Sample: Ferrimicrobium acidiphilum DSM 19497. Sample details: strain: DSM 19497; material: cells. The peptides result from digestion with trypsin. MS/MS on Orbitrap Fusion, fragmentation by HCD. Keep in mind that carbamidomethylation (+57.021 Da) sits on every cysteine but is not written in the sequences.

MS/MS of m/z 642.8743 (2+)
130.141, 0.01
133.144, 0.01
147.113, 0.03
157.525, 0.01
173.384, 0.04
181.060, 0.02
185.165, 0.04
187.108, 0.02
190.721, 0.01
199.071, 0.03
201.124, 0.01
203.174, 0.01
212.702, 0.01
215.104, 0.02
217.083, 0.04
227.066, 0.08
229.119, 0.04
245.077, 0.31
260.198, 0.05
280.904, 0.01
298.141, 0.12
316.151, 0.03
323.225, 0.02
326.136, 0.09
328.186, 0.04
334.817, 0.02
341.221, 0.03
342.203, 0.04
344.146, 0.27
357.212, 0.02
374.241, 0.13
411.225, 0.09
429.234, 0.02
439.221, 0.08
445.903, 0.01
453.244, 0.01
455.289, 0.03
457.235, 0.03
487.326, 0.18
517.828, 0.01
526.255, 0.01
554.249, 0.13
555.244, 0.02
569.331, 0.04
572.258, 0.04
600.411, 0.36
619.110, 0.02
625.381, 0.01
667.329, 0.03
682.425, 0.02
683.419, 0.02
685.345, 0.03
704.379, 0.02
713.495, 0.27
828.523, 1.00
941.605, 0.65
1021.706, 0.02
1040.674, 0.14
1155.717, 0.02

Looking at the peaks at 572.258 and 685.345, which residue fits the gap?
Between the peaks lies a gap of 113.087, matching leucine or isoleucine (L/I), for which the residue mass is 113.084.

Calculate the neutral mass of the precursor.
By the relation M = (m/z − 1.00728) × 2, M is 1283.734 Da.

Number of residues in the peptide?
Peptide length = 11 residues.

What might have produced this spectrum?
1) EDVIDIILNLK: 99%

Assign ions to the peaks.
ion	m/z
y1	147.11
internal-DV-CO	187.11
internal-ID-CO	201.12
internal-DV	215.10
a2	217.08
b2-H2O	227.07
internal-ID	229.12
b2	245.08
y2	260.20
a3	316.15
b3-H2O	326.14
internal-DVI	328.19
internal-ILN	341.22
internal-IDI	342.20
b3	344.15
y3-NH3	357.21
y3	374.24
a4	429.23
b4-H2O	439.22
internal-IDII	455.29
b4	457.24
y4	487.33
b5-H2O	554.25
b5	572.26
y5	600.41
b6-H2O	667.33
b6	685.35
y6	713.50
y7	828.52
y8	941.61
y9	1040.67

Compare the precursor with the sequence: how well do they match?
The calculated m/z is 642.8741, so the error is +0.3 ppm.